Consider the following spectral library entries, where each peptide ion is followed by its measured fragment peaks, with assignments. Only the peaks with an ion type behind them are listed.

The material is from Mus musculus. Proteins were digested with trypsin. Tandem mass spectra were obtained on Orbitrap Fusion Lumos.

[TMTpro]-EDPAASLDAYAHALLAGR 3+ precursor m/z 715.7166
picco 549.287: 999 = b2
picco 717.377: 521 = b4
picco 737.449: 433 = y7
picco 600.386: 394 = y6
picco 808.476: 379 = y8
picco 788.411: 352 = b5
picco 110.072: 338 = immonium H
picco 1157.617: 243 = y11
picco 529.348: 229 = y5
picco 971.551: 213 = y9
picco 136.076: 212 = immonium Y
picco 857.438: 199 = b6-H2O
picco 875.449: 185 = b6
picco 369.231: 183 = y7 2+
picco 1042.585: 178 = y10
picco 316.153: 127 = internal-SLD
picco 175.121: 122 = y1
picco 1270.692: 113 = y12
picco 209.105: 112 = internal-AH
picco 646.339: 102 = b3
picco 280.143: 100 = internal-AHA
picco 416.263: 99 = y4
picco 434.263: 94 = b1
picco 1428.774: 93 = y14
picco 689.385: 93 = a4
picco 1357.748: 88 = y13
picco 1103.545: 88 = b8
picco 303.178: 84 = y3
picco 387.190: 76 = internal-ASLD
picco 181.111: 75 = internal-AH-CO
Assignment confidence: high

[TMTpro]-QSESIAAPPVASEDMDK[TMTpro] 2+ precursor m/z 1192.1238
picco 920.509: 999 = b6
picco 736.385: 890 = b4
picco 991.533: 670 = b7
picco 849.469: 603 = b5
picco 433.275: 562 = b1
picco 451.326: 515 = y1
picco 697.394: 361 = y3
picco 1392.702: 361 = y10
picco 649.341: 240 = b3
Assignment confidence: high

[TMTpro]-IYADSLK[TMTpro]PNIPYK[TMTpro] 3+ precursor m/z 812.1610
picco 711.439: 999 = y3
picco 451.322: 435 = y1
picco 305.217: 400 = intact tag
picco 418.300: 350 = b1
picco 1035.621: 326 = y6
picco 700.430: 255 = b7 2+
picco 767.430: 243 = b4
picco 854.459: 214 = b5
picco 390.306: 195 = a1
picco 805.977: 158 = b9 2+
picco 581.367: 155 = b2
picco 967.549: 137 = b6
picco 212.104: 101 = internal-PN
picco 824.525: 87 = y4
picco 949.541: 83 = b6-H2O
picco 211.145: 83 = internal-IP
picco 633.426: 77 = internal-SLK[TMTpro]
picco 136.077: 75 = immonium Y
picco 614.389: 74 = y2
Assignment confidence: high

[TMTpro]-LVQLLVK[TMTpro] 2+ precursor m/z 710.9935
picco 418.300: 999 = b1
picco 517.370: 722 = b2
picco 451.322: 706 = y1
picco 645.428: 602 = b3
picco 305.216: 494 = intact tag
picco 758.514: 459 = b4
picco 390.306: 416 = a1
picco 871.594: 359 = b5
picco 550.392: 289 = y2
picco 663.476: 242 = y3
picco 776.565: 155 = y4
picco 970.674: 135 = b6
picco 904.618: 120 = y5
picco 489.378: 109 = a2
picco 1003.686: 104 = y6
picco 730.515: 101 = a4
picco 617.432: 97 = a3
picco 887.591: 75 = y5-NH3
Assignment confidence: high

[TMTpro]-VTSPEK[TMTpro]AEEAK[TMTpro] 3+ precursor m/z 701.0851
picco 404.285: 999 = b1
picco 305.216: 763 = intact tag
picco 451.322: 655 = y1
picco 376.290: 615 = a1
picco 592.364: 602 = b3
picco 522.360: 546 = y2
picco 505.332: 493 = b2
picco 851.484: 469 = y5
picco 651.400: 350 = y3
picco 780.444: 329 = y4
picco 818.465: 328 = b5
picco 755.447: 324 = y8 2+
picco 849.488: 307 = y10 2+
picco 790.454: 249 = b9 2+
picco 642.398: 189 = y6 2+
Assignment confidence: high

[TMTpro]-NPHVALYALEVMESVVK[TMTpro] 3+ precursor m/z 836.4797
picco 412.242: 999 = b5 2+
picco 468.785: 753 = b6 2+
picco 585.837: 587 = b8 2+
picco 376.723: 494 = b4 2+
picco 451.322: 473 = y1
picco 653.379: 417 = b3
picco 327.190: 399 = b3 2+
picco 305.215: 242 = intact tag
picco 706.898: 223 = b10 2+
picco 550.313: 201 = b7 2+
picco 419.258: 149 = b1
picco 752.438: 112 = b4
Assignment confidence: high